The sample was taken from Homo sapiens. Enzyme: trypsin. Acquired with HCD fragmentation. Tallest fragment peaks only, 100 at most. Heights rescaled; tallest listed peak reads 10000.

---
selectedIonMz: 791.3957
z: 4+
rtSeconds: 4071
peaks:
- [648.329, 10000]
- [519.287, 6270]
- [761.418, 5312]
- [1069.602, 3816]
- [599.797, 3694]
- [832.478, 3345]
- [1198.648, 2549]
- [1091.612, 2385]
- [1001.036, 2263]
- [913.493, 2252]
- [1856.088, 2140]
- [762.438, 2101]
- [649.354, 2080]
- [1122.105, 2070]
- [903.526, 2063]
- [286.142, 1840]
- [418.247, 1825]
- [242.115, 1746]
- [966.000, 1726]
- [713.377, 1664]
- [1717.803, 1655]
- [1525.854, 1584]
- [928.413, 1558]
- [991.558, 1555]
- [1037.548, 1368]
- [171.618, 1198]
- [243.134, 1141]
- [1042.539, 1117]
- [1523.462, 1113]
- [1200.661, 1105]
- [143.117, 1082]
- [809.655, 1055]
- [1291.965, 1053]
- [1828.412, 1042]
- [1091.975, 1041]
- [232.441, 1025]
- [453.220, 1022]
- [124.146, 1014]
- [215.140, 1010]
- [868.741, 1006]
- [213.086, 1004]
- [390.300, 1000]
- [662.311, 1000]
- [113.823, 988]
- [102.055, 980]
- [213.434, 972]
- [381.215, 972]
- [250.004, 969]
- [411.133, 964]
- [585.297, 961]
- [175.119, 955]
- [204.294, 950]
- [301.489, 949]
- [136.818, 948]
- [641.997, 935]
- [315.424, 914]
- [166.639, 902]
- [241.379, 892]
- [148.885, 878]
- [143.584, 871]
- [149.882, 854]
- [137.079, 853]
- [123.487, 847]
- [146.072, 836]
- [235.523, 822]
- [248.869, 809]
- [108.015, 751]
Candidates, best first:
1. GLDIKQEELGDLVDKEM(ox)AATSAAIETATAR | low, 60%
Neutral mass: 3161.554 Da
Marked peaks: y6 at 648.329, y5 at 519.287, y7 at 761.418, b11^2+ at 599.797, b3 at 286.142, y4 at 418.247, a2 at 143.117, immonium E at 102.055, y7^2+ at 381.215, y1 at 175.119